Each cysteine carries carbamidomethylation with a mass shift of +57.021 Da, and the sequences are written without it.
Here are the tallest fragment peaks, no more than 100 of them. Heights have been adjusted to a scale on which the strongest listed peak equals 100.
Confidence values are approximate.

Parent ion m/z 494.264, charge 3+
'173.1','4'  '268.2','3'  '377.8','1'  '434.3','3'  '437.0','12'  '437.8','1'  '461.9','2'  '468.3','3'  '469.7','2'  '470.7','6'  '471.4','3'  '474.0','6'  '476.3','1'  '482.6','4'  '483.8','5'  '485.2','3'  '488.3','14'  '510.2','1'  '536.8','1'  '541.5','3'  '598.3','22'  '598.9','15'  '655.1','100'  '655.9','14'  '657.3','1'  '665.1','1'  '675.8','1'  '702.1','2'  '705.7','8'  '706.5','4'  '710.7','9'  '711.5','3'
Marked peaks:
| m/z | ion |
|---|---|
| 434.3 | y7^2 |
| 483.8 | y8^2 |
| 541.5 | y9^2 |
| 598.3 | y10^2 |
| 655.1 | y11^2 |
| 437.0 | y11^3 |
| 705.7 | y12^2 |
| 470.7 | y12^3 |
| 173.1 | b2 |
| 268.2 | b3-H2O |
Match: ATLNDVLHEQNVK
Match confidence: firm
Mods: none
Molecular formula: C63H105N19O22
Matched intensity: 64%
Bond coverage: 6 of 12
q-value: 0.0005
Neutral mass: 1479.770 Da

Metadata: The sample was prepared from Magallana gigas. Peptides were generated by digestion with trypsin. Fragments were measured at unit resolution, so match them within 0.5 m/z.